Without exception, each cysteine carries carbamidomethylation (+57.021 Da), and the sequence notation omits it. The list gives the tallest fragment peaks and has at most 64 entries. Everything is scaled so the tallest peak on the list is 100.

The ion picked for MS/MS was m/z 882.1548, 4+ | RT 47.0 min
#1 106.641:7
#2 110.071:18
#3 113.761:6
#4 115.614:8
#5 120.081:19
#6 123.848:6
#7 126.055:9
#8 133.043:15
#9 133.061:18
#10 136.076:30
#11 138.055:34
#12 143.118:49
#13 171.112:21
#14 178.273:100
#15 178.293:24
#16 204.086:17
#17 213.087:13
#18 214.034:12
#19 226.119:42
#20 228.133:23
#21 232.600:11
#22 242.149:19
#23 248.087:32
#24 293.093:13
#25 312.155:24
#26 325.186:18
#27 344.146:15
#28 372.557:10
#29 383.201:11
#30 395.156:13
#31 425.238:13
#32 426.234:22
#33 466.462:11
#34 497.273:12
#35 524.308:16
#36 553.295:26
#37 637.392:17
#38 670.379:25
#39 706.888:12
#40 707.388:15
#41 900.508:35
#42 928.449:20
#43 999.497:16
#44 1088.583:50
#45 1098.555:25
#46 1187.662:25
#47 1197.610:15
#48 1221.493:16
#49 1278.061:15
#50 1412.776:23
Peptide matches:
* GILGYTEHQVVSSDFNSDTHSSTFDAGAGIALND [60%]
Observed mass: 3524.590 Da
Peak annotations: {"248.087": "y2", "171.112": "b2", "999.497": "b9", "1098.555": "b10", "344.146": "y3-NH3", "143.118": "a2", "242.149": "int. AGI", "110.071": "imm H", "120.081": "imm F", "136.076": "imm Y"}

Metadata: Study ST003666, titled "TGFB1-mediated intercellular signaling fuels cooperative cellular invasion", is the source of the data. The sample originates from Homo sapiens. Sample conditions: material: conditioned medium; strain: leader subpopulation. The proteins had been digested by trypsin. Data were collected with HCD fragmentation on Thermo Orbitrap Fusion Lumos Tribrid.